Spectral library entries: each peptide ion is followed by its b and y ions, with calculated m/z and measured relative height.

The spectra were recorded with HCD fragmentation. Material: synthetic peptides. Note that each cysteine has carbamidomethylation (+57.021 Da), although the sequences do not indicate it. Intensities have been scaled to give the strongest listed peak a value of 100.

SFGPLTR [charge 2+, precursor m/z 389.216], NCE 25
175.119	4	y1
235.108	14	b2
243.655	12	y4^2
272.166	6	y5^2
276.167	2	y2
292.129	3	b3
345.700	3	y6^2
389.251	25	y3
486.303	15	y4
543.325	100	y5
690.393	2	y6

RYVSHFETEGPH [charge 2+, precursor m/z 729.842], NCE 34
156.077	100	y1
253.130	84	y2
310.151	90	y3
320.172	5	b2
395.703	15	b6^2
419.240	11	b3
439.194	19	y4
460.225	42	b7^2
506.272	15	b4
510.749	18	b8^2
520.725	5	y9^2
540.241	32	y5
575.270	10	b9^2
603.781	42	b10^2
643.331	47	b5
652.307	11	b11^2
669.284	18	y6
790.399	23	b6
816.352	18	y7
919.442	42	b7
953.411	6	y8
1020.490	11	b8
1040.443	8	y9
1149.532	66	b9
1206.554	77	b10
1302.575	5	y11
1303.607	5	b11

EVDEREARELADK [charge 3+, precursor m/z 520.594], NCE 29
147.113	22	y1
223.634	1	y4^2
229.118	7	b2
262.140	23	y2
333.177	32	y3
401.725	14	y7^2
446.261	34	y4
466.246	2	y8^2
544.296	15	y9^2
575.304	61	y5
608.818	31	y10^2
614.302	2	b10^2
629.289	2	b5
649.820	13	b11^2
666.331	100	y11^2
707.334	58	b12^2
715.865	12	y12^2
758.332	5	b6

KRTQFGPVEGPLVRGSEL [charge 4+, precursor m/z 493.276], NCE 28
132.102	41	y1
261.145	1	y2
331.193	1	b5^2
348.526	3	b9^3
359.703	7	b6^2
367.533	2	b10^3
408.230	16	b7^2
435.756	27	y8^2
457.764	47	b8^2
464.267	7	y9^2
514.310	2	b4
522.285	33	b9^2
522.635	10	b14^3
541.642	2	b15^3
550.796	98	b10^2
561.299	15	y5
570.653	14	b16^3
599.322	5	b11^2
613.667	100	b17^3
614.667	11	y17^3
655.864	10	b12^2
660.367	32	y6
661.378	15	b5
718.399	9	b6
773.452	15	y7
855.476	2	b16^2
870.504	6	y8
914.521	3	b8
927.526	4	y9
1043.563	2	b9
1100.585	2	b10

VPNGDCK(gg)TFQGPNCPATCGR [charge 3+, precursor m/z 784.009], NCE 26
175.119	6	y1
197.128	6	b2
232.140	6	y2
392.171	9	y3
411.173	6	y7^2
493.219	8	y4
516.721	49	y9^2
545.232	34	y10^2
564.256	9	y5
609.261	15	y11^2
631.285	8	b10^2
659.796	6	b11^2
661.309	100	y6
821.339	24	y7
845.359	12	b14^2
885.388	7	b7
935.382	13	y8
1020.428	8	y17^2
1032.435	30	y9
1077.449	11	y18^2
1089.456	57	y10
1133.504	8	b9
1217.515	12	y11
1261.563	19	b10
1318.584	13	b11

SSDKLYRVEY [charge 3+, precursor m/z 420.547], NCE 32
175.071	29	b2
182.081	67	y1
290.098	4	b3
418.193	3	b4
425.725	36	b7^2
475.259	4	b8^2
485.771	17	y7^2
531.277	11	b5
539.780	9	b9^2
543.285	6	y8^2
566.293	39	y4
586.801	10	y9^2
729.357	100	y5
842.441	93	y6
970.536	10	y7

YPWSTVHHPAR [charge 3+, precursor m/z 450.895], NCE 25
175.119	5	y1
240.638	19	y4^2
261.123	12	b2
309.167	7	y5^2
343.209	42	y3
409.225	7	y7^2
436.208	5	b7^2
452.741	44	y8^2
480.268	21	y4
504.738	5	b8^2
545.781	100	y9^2
594.307	65	y10^2
617.327	12	y5
817.443	2	y7
871.410	9	b7
904.475	5	y8

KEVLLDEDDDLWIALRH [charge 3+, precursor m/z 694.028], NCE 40
156.077	57	y1
248.653	2	y4^2
258.145	14	b2
305.195	4	y5^2
312.178	16	y2
357.213	17	b3
398.235	1	y6^2
425.262	25	y3
470.297	20	b4
496.299	100	y4
583.381	17	b5
609.383	86	y5
698.408	12	b6
795.462	46	y6
827.451	4	b7
908.547	6	y7
942.478	3	b8
1023.573	4	y8
1057.505	4	b9
1138.600	2	y9
1172.532	15	b10
1253.627	1	y10
1285.616	4	b11

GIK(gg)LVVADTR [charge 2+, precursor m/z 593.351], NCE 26
171.113	3	b2
175.119	2	y1
276.167	43	y2
391.194	8	y3
413.251	51	b3
462.231	29	y4
508.298	100	y8^2
526.335	27	b4
561.299	53	y5
564.840	9	y9^2
625.403	26	b5
660.367	64	y6
724.472	14	b6
773.452	83	y7
795.509	5	b7
910.536	12	b8
1015.589	15	y8

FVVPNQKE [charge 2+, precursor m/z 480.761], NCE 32
148.060	2	y1
247.144	95	b2
276.155	9	y2
308.158	22	y5^2
346.213	4	b3
357.693	5	y6^2
404.214	9	y3
518.257	13	y4
615.310	100	y5
714.378	52	y6
813.446	3	y7

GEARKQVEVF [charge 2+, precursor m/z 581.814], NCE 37
166.086	68	y1
187.071	47	b2
258.108	5	b3
265.155	36	y2
335.685	62	b6^2
385.219	52	b7^2
414.210	29	b4
449.741	62	b8^2
488.782	4	y8^2
499.275	22	b9^2
542.305	40	b5
670.363	59	b6
769.432	45	b7
898.474	100	b8
905.520	1	y7
976.557	4	y8
997.543	7	b9

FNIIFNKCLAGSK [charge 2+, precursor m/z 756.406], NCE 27
147.113	14	y1
234.145	7	y2
262.119	100	b2
291.166	18	y3
362.203	13	y4
375.203	69	b3
475.287	6	y5
488.287	14	b4
512.766	6	y9^2
569.308	26	y10^2
625.850	30	y11^2
635.318	18	y6
682.871	16	y12^2
749.398	2	b6
763.413	13	y7
877.456	32	y8
1024.524	86	y9
1037.524	2	b8
1137.609	51	y10
1150.608	4	b9
1221.645	5	b10
1250.693	12	y11
1365.698	3	b12